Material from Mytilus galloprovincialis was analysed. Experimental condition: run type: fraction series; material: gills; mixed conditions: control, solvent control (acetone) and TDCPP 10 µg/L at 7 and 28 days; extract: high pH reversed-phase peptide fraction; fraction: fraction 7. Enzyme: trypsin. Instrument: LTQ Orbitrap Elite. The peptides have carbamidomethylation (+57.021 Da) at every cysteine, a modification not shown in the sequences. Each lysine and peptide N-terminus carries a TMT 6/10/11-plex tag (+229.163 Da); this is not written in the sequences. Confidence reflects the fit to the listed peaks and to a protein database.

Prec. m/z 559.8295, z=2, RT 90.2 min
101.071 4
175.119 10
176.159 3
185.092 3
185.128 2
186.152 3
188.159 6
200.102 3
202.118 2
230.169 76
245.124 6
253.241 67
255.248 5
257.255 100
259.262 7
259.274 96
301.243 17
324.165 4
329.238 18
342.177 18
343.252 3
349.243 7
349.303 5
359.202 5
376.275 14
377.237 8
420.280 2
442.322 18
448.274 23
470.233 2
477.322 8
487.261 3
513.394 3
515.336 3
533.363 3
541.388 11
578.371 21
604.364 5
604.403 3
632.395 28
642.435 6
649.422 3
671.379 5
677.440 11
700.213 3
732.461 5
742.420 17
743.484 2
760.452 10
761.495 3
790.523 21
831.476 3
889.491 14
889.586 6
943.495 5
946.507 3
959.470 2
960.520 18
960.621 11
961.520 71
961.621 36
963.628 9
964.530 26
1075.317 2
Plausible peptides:
#1 FAIAQPSR 0.98
PTMs: only the fixed ones
Theoretical neutral mass: 1117.6447 Da
Mass error: -0.2 ppm
Bond coverage: 5 of 7
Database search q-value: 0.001
Protein match: Uncharacterized protein (MGAL_10B087404, A0A8B6FSV1)
Residues: 125-132
Stretches of unproven order: I3-A4, P6-S7
Assignments:
101.071 4 immonium Q
175.119 10 y(1)
176.159 3 n/a
185.092 3 n/a
185.128 2 n/a
186.152 3 n/a
188.159 6 n/a
200.102 3 n/a
202.118 2 n/a
230.169 76 tag ion
245.124 6 y(2)-NH3
253.241 67 n/a
255.248 5 n/a
257.255 100 n/a
259.262 7 n/a
259.274 96 n/a
301.243 17 n/a
324.165 4 n/a
329.238 18 n/a
342.177 18 y(3)-NH3
343.252 3 n/a
349.243 7 a(1)
349.303 5 n/a
359.202 5 y(3)
376.275 14 n/a
377.237 8 b(1)
420.280 2 a(2)
442.322 18 n/a
448.274 23 b(2)
470.233 2 y(4)-NH3
477.322 8 n/a
487.261 3 y(4)
513.394 3 n/a
515.336 3 n/a
533.363 3 a(3)
541.388 11 n/a
578.371 21 n/a
604.364 5 n/a
604.403 3 a(4)
632.395 28 b(4)
642.435 6 n/a
649.422 3 n/a
671.379 5 y(6)
677.440 11 n/a
700.213 3 n/a
732.461 5 a(5)
742.420 17 y(7)
743.484 2 n/a
760.452 10 b(5)
761.495 3 n/a
790.523 21 n/a
831.476 3 n/a
889.491 14 n/a
889.586 6 n/a
943.495 5 n/a
946.507 3 n/a
959.470 2 n/a
960.520 18 n/a
960.621 11 n/a
961.520 71 n/a
961.621 36 n/a
963.628 9 n/a
964.530 26 n/a
1075.317 2 n/a